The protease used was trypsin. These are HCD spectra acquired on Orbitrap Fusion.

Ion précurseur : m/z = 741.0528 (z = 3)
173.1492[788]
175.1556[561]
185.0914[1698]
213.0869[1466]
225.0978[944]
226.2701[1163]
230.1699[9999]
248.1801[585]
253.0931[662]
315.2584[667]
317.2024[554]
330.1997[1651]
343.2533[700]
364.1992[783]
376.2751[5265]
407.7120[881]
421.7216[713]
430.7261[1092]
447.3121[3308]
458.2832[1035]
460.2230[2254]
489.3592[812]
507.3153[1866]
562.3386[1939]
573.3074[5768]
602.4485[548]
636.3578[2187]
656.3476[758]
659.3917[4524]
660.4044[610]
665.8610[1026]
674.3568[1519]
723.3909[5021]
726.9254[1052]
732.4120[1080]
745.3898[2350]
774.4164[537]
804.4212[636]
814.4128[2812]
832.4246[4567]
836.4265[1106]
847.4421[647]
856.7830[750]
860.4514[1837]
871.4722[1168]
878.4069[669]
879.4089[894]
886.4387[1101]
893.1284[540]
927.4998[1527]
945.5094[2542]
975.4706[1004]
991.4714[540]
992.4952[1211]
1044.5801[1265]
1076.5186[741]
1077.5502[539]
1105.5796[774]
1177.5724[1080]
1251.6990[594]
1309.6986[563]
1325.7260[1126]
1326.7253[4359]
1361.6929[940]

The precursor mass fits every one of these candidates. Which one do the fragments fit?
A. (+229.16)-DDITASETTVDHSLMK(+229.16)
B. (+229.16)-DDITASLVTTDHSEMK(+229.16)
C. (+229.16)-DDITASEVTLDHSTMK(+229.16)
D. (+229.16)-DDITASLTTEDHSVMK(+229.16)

Pick B, (+229.16)-DDITASLVTTDHSEMK(+229.16).

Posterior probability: 0.99
Annotated peaks: internal-HS (225.0978), cleaved tag (230.1699), internal-DH (253.0931), a1 (317.2024), y1 (376.2751), y5-H2O++ (421.7216), y5++ (430.7261), b2 (460.2230), y2 (507.3153), b3 (573.3074), y3 (636.3578), b4-H2O (656.3476), b4 (674.3568), y4 (723.3909), b5 (745.3898), b6-H2O (814.4128), b6 (832.4246), y5 (860.4514), b7-H2O (927.4998), b7 (945.5094), y6 (975.4706), b8 (1044.5801), y7 (1076.5186), y8 (1177.5724), b11 (1361.6929)